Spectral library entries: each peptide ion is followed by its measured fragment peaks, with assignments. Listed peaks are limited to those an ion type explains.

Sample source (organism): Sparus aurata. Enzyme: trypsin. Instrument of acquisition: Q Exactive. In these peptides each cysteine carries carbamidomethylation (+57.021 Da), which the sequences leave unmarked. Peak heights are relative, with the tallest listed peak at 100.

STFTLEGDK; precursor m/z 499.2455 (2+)
84.045[9] [E-18 immonium];
84.081[6] [K-17 immonium];
86.097[11] [L/I immonium];
120.081[100] [F immonium];
129.102[8] [y1-18];
130.087[8] [y1-17];
147.113[16] [y1];
161.092[39] [a2];
171.076[12] [b2-18];
187.144[12] [int. TL-28];
189.087[32] [b2];
215.139[8] [int. TL];
221.129[21] [int. TF-28];
231.113[12] [int. TF-18];
249.123[15] [int. TF];
262.140[8] [y2];
318.145[11] [b3-18];
319.161[32] [y3];
430.193[10] [y4-18];
448.203[19] [y4];
561.289[31] [y5];
662.335[34] [y6];
809.403[14] [y7]
Confidence: very strong

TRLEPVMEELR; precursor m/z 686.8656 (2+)
158.093[25] [y1-17];
175.119[55] [y1];
241.129[57] [b2-17];
243.133[20] [int. LE];
258.155[37] [b2];
288.203[100] [y2];
354.213[18] [b3-17];
417.243[20] [y3];
478.751[16] [b8(2+)];
500.282[56] [b4];
696.403[24] [b6];
873.453[76] [y7];
956.487[39] [b8];
1002.486[32] [y8];
1085.529[50] [b9];
1086.531[52] [b9 13C];
1115.574[40] [y9]
Confidence: very strong

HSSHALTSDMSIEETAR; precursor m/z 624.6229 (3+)
175.119[58] [y1];
225.097[59] [b2];
243.134[19] [int. IE];
260.616[46] [b5(2+)];
317.158[46] [b6(2+)];
347.202[37] [y3];
358.677[32] [b7-18(2+)];
449.187[28] [b4];
459.707[52] [b9-18(2+)];
468.712[48] [b9(2+)];
476.246[43] [y4];
520.225[53] [b5];
605.288[97] [y5];
718.370[53] [y6];
805.402[100] [y7];
936.432[32] [parent(2+)]
Confidence: very strong

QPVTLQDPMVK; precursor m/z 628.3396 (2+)
101.071[14] [a1];
129.102[32] [y1-18];
130.086[19] [y1-17];
147.113[30] [y1];
173.128[21] [int. VT-28];
183.113[12] [int. VT-18];
201.105[13] [int. PM-28];
201.123[11] [int. VT];
208.108[21] [b2-18];
209.092[18] [b2-17];
229.101[20] [int. PM];
246.180[16] [y2];
328.168[15] [int. PMV];
409.207[21] [b4-17];
474.273[100] [y4];
589.302[12] [y5];
619.333[12] [parent-18(2+)];
717.356[14] [y6];
764.392[57] [b7-18];
931.489[19] [y8];
992.481[19] [b9-18]
Confidence: very strong

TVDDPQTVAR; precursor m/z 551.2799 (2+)
84.045[8] [Q-17 immonium];
88.040[2] [D immonium];
101.071[12] [Q immonium];
173.128[100] [a2];
175.119[7] [y1];
183.113[2] [b2-18];
201.123[23] [b2];
213.087[3] [int. DP];
226.118[4] [int. PQ];
246.156[3] [y2];
316.150[3] [b3];
328.197[2] [y3-17];
329.182[2] [int. QTV];
336.195[6] [y6(2+)];
345.224[2] [y3];
431.177[2] [b4];
446.272[5] [y4];
574.330[3] [y5];
671.383[50] [y6];
786.409[6] [y7];
901.436[16] [y8]
Confidence: very strong